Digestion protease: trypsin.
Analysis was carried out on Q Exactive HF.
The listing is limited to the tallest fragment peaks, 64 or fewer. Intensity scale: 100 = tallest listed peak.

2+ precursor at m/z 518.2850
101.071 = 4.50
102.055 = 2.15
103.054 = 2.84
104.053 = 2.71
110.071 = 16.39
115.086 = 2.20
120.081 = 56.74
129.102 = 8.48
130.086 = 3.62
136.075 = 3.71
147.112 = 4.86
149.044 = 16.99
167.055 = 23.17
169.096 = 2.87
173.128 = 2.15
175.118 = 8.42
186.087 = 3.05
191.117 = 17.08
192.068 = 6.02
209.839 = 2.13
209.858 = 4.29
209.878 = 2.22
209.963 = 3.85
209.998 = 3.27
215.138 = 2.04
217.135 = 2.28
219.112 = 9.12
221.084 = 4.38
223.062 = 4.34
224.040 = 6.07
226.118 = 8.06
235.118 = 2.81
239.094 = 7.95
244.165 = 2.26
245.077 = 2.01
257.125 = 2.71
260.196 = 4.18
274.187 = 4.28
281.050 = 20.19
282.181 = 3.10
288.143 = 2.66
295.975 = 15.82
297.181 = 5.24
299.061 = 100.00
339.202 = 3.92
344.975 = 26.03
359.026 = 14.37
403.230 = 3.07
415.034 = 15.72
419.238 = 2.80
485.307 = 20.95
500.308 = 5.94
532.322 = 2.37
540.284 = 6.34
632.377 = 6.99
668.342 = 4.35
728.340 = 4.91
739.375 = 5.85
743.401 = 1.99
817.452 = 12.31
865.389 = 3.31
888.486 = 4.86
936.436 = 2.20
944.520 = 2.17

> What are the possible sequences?
FAGQFPQLK
Certainty: very high

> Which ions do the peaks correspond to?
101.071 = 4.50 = immonium Q
102.055 = 2.15 = unassigned
103.054 = 2.84 = unassigned
104.053 = 2.71 = unassigned
110.071 = 16.39 = unassigned
115.086 = 2.20 = unassigned
120.081 = 56.74 = immonium F
129.102 = 8.48 = y(1)-H2O
130.086 = 3.62 = y(1)-NH3
136.075 = 3.71 = unassigned
147.112 = 4.86 = y(1)
149.044 = 16.99 = unassigned
167.055 = 23.17 = unassigned
169.096 = 2.87 = unassigned
173.128 = 2.15 = unassigned
175.118 = 8.42 = unassigned
186.087 = 3.05 = unassigned
191.117 = 17.08 = a(2)
192.068 = 6.02 = unassigned
209.839 = 2.13 = unassigned
209.858 = 4.29 = unassigned
209.878 = 2.22 = unassigned
209.963 = 3.85 = unassigned
209.998 = 3.27 = unassigned
215.138 = 2.04 = unassigned
217.135 = 2.28 = unassigned
219.112 = 9.12 = b(2)
221.084 = 4.38 = unassigned
223.062 = 4.34 = unassigned
224.040 = 6.07 = unassigned
226.118 = 8.06 = unassigned
235.118 = 2.81 = unassigned
239.094 = 7.95 = unassigned
244.165 = 2.26 = unassigned
245.077 = 2.01 = unassigned
257.125 = 2.71 = int AGQ
260.196 = 4.18 = y(2)
274.187 = 4.28 = unassigned
281.050 = 20.19 = unassigned
282.181 = 3.10 = unassigned
288.143 = 2.66 = unassigned
295.975 = 15.82 = unassigned
297.181 = 5.24 = unassigned
299.061 = 100.00 = unassigned
339.202 = 3.92 = int PQL
344.975 = 26.03 = unassigned
359.026 = 14.37 = unassigned
403.230 = 3.07 = unassigned
415.034 = 15.72 = unassigned
419.238 = 2.80 = unassigned
485.307 = 20.95 = y(4)
500.308 = 5.94 = unassigned
532.322 = 2.37 = unassigned
540.284 = 6.34 = unassigned
632.377 = 6.99 = y(5)
668.342 = 4.35 = unassigned
728.340 = 4.91 = unassigned
739.375 = 5.85 = unassigned
743.401 = 1.99 = y(6)-NH3
817.452 = 12.31 = y(7)
865.389 = 3.31 = unassigned
888.486 = 4.86 = y(8)
936.436 = 2.20 = unassigned
944.520 = 2.17 = unassigned
Apparently also in the isolation window: HPALILMDELAHSNAHGSR [z=4] - y(1) 175.118, b(2) 235.118, b(4) 419.238, b(5) 532.322, y(7) 728.340, y(9) 936.436